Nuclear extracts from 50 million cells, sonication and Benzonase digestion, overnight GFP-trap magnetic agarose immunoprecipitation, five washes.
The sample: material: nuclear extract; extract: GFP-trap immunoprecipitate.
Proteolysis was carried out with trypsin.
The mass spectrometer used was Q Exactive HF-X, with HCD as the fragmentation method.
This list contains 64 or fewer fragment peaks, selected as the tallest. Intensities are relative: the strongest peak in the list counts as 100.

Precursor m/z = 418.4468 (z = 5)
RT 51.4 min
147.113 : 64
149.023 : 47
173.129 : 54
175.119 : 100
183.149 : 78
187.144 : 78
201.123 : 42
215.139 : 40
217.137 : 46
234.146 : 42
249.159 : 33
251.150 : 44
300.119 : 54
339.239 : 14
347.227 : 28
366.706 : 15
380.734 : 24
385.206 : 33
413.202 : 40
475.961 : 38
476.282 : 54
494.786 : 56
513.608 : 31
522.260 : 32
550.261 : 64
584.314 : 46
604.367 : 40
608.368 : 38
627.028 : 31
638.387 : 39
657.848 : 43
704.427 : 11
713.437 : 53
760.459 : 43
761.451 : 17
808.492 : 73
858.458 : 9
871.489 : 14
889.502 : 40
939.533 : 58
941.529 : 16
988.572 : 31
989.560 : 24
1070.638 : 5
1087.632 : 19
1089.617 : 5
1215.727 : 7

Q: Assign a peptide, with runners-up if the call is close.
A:
1. LPSDLHPIKVVEGVKELSK: secure, 99%

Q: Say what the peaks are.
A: 147.113 = y_1 | 183.149 = a_2 | 234.146 = y_2 | 300.119 = internal PSD | 339.239 = internal PIK | 347.227 = y_3 | 380.734 = y_7^2+ | 385.206 = a_4 | 413.202 = b_4 | 475.961 = y_13^3+ | 494.786 = y_9^2+ | 550.261 = internal PSDLH | 604.367 = y_5 | 608.368 = y_11^2+ | 704.427 = y_13-18^2+ | 713.437 = y_13^2+ | 760.459 = y_7 | 871.489 = b_16^2+ | 889.502 = y_8 | 939.533 = y_17^2+ | 988.572 = y_9 | 1087.632 = y_10 | 1215.727 = y_11

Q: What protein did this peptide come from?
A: DNA-directed RNA polymerase II subunit RPB1 (Polr2a, P08775), residues 1000 to 1018.

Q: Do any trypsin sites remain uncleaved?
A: After K9 and K15; 2 in total.